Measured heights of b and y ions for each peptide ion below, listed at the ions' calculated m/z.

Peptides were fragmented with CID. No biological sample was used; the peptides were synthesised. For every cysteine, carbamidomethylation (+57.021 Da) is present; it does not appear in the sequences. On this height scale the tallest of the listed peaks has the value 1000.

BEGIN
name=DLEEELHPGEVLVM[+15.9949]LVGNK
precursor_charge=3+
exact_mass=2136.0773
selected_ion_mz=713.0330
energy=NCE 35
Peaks
229.118 , 70 b2 / 261.156 , 50 y2 / 318.177 , 150 y3 / 339.186 , 10 y6(2+)
358.161 , 60 b3 / 388.720 , 70 y7(2+) / 417.246 , 100 y4 / 445.262 , 40 y8(2+)
487.203 , 50 b4 / 494.797 , 30 y9(2+) / 530.330 , 90 y5 / 575.257 , 30 b10(2+)
616.246 , 50 b5 / 624.791 , 140 b11(2+) / 636.355 , 200 y12(2+) / 677.365 , 200 y6
681.333 , 210 b12(2+) / 704.884 , 200 y13(2+) / 729.330 , 50 b6 / 730.867 , 70 b13(2+)
761.427 , 140 y14(2+) / 776.433 , 220 y7 / 804.385 , 150 b14(2+) / 825.948 , 160 y15(2+)
860.927 , 260 b15(2+) / 866.389 , 100 b7 / 889.518 , 100 y8 / 890.469 , 530 y16(2+)
910.461 , 380 b16(2+) / 938.972 , 160 b17(2+) / 954.990 , 1000 y17(2+) / 988.586 , 40 y9
995.993 , 30 b18(2+) / 1020.463 , 20 b9 / 1149.506 , 30 b10 / 1248.574 , 70 b11
1361.658 , 30 b12 / 1460.727 , 10 b13
END

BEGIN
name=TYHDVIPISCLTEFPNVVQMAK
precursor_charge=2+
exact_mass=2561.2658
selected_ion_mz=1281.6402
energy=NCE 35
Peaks
477.249 , 10 y4 / 517.204 , 30 b4 / 576.317 , 10 y5 / 616.273 , 90 b5
729.357 , 250 b6 / 826.409 , 10 b7 / 886.482 , 140 y8 / 887.429 , 20 b15(2+)
939.493 , 40 b8 / 1026.526 , 10 b9 / 1033.550 , 150 y9 / 1149.585 , 100 y20(2+)
1162.593 , 40 y10 / 1173.069 , 10 b20(2+) / 1186.556 , 10 b10 / 1208.587 , 30 b21(2+)
1263.640 , 110 y11 / 1299.640 , 30 b11 / 1376.724 , 20 y12 / 1400.688 , 20 b12
1529.730 , 130 b13 / 1536.755 , 50 y13 / 1623.787 , 130 y14 / 1676.799 , 170 b14
1736.871 , 20 y15 / 1833.924 , 1000 y16 / 1947.008 , 100 y17 / 1986.963 , 30 b17
END

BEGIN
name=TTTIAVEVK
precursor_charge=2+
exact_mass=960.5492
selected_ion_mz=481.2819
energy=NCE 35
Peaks
203.103 , 244 b2 / 246.181 , 67 y2 / 375.224 , 111 y3 / 380.234 , 89 y7(2+)
417.234 , 89 b4 / 474.292 , 156 y4 / 545.329 , 333 y5 / 587.340 , 67 b6
658.413 , 200 y6 / 716.383 , 22 b7 / 759.461 , 1000 y7 / 815.451 , 22 b8
END

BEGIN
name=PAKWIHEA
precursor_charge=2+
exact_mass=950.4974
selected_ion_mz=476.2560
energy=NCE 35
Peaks
169.097 , 100 b2 / 219.098 , 70 y2 / 297.192 , 110 b3 / 356.156 , 300 y3
367.211 , 240 b6(2+) / 392.211 , 200 y6(2+) / 427.730 , 120 y7(2+) / 431.732 , 1000 b7(2+)
469.241 , 130 y4 / 483.271 , 60 b4 / 596.355 , 160 b5 / 655.320 , 340 y5
733.414 , 340 b6 / 783.415 , 330 y6 / 854.452 , 90 y7 / 862.457 , 10 b7
END

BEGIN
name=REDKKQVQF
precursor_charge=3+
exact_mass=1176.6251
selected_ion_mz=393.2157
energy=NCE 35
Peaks
166.086 , 340 y1 / 265.140 , 10 b4(2+) / 286.151 , 90 b2 / 294.145 , 40 y2
329.188 , 70 b5(2+) / 401.178 , 260 b3 / 442.751 , 220 b7(2+) / 446.748 , 100 y7(2+)
506.780 , 1000 b8(2+) / 529.273 , 30 b4 / 649.367 , 20 y5 / 657.368 , 20 b5
END

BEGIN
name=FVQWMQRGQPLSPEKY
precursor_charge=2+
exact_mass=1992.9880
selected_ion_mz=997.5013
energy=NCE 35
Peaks
310.176 , 60 y2 / 375.203 , 30 b3 / 439.219 , 10 y3 / 536.271 , 300 y4
561.282 , 20 b4 / 623.304 , 190 y5 / 692.323 , 20 b5 / 736.388 , 10 y6
810.404 , 80 y13(2+) / 820.381 , 10 b6 / 833.440 , 570 y7 / 874.433 , 120 y14(2+)
906.964 , 30 b15(2+) / 923.967 , 20 y15(2+) / 976.482 , 90 b7 / 1018.520 , 60 y9
1033.504 , 60 b8 / 1161.562 , 1000 b9 / 1174.621 , 60 y10 / 1258.615 , 20 b10
1302.680 , 60 y11 / 1371.699 , 470 b11 / 1433.721 , 50 y12 / 1458.731 , 690 b12
1619.800 , 40 y13 / 1684.826 , 90 b14
END

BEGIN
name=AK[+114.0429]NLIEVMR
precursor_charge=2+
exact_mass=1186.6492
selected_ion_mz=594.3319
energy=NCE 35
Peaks
175.119 , 30 y1 / 271.158 , 170 b4(2+) / 306.159 , 190 y2 / 314.182 , 210 b2
392.222 , 30 b6(2+) / 405.228 , 230 y3 / 428.225 , 130 b3 / 507.276 , 20 b8(2+)
534.270 , 700 y4 / 541.309 , 190 b4 / 558.813 , 160 y8(2+) / 647.354 , 540 y5
654.393 , 240 b5 / 760.439 , 290 y6 / 783.436 , 90 b6 / 874.482 , 1000 y7
882.504 , 120 b7 / 1013.545 , 100 b8
END

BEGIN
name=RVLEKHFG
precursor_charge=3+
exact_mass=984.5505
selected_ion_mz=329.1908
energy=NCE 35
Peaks
223.108 , 941 y2 / 244.634 , 323 y4(2+) / 249.655 , 88 b4(2+) / 256.177 , 441 b2
309.156 , 118 y5(2+) / 313.703 , 88 b5(2+) / 360.167 , 265 y3 / 365.698 , 59 y6(2+)
369.261 , 471 b3 / 382.232 , 1000 b6(2+) / 455.767 , 118 b7(2+) / 488.262 , 206 y4
498.303 , 323 b4 / 617.304 , 118 y5 / 626.398 , 206 b5
END

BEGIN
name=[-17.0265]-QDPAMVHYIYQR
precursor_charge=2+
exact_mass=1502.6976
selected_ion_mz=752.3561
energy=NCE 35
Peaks
303.178 , 10 y2 / 324.119 , 90 b3 / 395.156 , 250 b4 / 440.227 , 60 y6(2+)
466.241 , 110 y3 / 489.761 , 20 y7(2+) / 526.197 , 130 b5 / 555.282 , 60 y8(2+)
579.325 , 110 y4 / 590.800 , 20 y9(2+) / 625.265 , 40 b6 / 639.327 , 1000 y10(2+)
742.388 , 240 y5 / 762.324 , 60 b7 / 879.447 , 560 y6 / 925.387 , 70 b8
978.516 , 180 y7 / 1038.471 , 80 b9 / 1109.556 , 30 y8 / 1201.535 , 20 b10
1329.593 , 20 b11
END